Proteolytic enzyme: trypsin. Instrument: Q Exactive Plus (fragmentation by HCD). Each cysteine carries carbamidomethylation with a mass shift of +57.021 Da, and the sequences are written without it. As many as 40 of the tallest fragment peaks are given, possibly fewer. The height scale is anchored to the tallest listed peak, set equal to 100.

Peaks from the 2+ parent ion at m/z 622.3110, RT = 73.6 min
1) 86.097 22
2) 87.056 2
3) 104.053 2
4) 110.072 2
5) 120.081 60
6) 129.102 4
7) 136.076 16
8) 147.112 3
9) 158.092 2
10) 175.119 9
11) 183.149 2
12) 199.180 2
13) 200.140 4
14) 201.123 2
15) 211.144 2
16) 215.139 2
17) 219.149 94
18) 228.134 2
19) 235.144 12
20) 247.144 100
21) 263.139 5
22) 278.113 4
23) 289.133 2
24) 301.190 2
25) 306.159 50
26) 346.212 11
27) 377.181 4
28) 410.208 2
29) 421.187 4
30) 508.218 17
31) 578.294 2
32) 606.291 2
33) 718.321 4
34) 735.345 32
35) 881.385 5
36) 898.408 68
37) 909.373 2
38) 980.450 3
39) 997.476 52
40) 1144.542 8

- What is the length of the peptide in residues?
  Its length is 10 residues.

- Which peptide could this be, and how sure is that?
  VFVYNLSDMR
Assignment confidence: 99%
Also possible: none

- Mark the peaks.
  86.097 Imm-L/I, 87.056 Imm-N, 104.053 Imm-M, 120.081 Imm-F, 136.076 Imm-Y, 158.092 y1-17, 175.119 y1, 200.140 int(NL-28), 201.123 int(LS), 219.149 a2, 228.134 int(NL), 235.144 int(VY-28), 247.144 b2, 263.139 int(VY), 278.113 int(YN), 289.133 y2-17, 306.159 y2, 346.212 b3, 377.181 int(VYN), 410.208 int(FVY), 421.187 y3, 508.218 y4, 606.291 b5-17, 718.321 y6-17, 735.345 y6, 881.385 y7-17, 898.408 y7, 980.450 y8-17, 997.476 y8, 1144.542 y9

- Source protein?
  WD40 repeat protein (GL50803_0010822, A8B6Z3, Giardia intestinalis), residues 116 to 125.